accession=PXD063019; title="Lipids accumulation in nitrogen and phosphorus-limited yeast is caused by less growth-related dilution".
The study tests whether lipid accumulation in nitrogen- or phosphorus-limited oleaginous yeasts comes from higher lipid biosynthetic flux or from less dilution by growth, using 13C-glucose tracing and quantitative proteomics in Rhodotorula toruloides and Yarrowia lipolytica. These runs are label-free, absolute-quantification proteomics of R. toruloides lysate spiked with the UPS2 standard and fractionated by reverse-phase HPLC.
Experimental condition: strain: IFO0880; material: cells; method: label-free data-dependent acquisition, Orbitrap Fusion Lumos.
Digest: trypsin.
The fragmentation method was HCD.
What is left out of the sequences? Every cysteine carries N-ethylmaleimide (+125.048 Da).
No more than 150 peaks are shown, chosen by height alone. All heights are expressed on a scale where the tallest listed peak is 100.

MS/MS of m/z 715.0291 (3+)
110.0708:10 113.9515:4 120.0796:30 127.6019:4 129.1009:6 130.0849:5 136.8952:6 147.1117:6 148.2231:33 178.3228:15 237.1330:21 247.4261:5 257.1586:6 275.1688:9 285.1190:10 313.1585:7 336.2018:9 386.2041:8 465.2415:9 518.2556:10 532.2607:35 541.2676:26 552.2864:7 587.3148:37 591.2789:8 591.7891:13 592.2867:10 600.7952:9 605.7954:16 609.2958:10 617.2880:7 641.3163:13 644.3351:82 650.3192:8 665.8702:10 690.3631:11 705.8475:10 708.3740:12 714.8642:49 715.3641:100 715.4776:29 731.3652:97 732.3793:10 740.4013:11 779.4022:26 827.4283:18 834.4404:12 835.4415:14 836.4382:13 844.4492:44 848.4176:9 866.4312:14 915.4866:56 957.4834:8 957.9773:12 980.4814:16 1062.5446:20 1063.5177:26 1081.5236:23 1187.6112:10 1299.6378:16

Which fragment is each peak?
731.3652 y(7); 644.3351 y(6); 915.4866 y(9); 844.4492 y(8); 587.3148 y(5); 532.2607 b(11)-H2O++; 120.0796 imm. F; 1063.5177 b(11)-H2O; 779.4022 b(8); 541.2676 b(11)++; 1081.5236 b(11); 237.1330 b(2); 1062.5446 y(10); 827.4283 b(17)++; 1299.6378 b(13); 605.7954 b(12)-H2O++; 980.4814 b(10); 866.4312 b(9); 641.3163 b(13)-H2O++; 708.3740 b(7); 690.3631 b(7)-H2O; 110.0708 imm. H; 609.2958 b(6); 336.2018 b(3); 275.1688 y(2); 465.2415 b(4); 848.4176 b(9)-H2O; 386.2041 y(3)-NH3; 591.2789 b(6)-H2O; 650.3192 b(13)++; 129.1009 y(1)-H2O; 257.1586 y(2)-H2O; 147.1117 y(1); 130.0849 y(1)-NH3

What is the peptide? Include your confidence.
VHVEGSVASNTFAISGPSQQK
Match confidence: secure

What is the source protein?
Nascent polypeptide-associated complex subunit beta (EGD1, Q6C2F3, Yarrowia lipolytica), residues 77 to 97.

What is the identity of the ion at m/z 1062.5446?
m/z 1062.5446 is due to y(10), that is, the last 10 residues (FAISGPSQQK), charge 1+.

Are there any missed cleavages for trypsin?
None.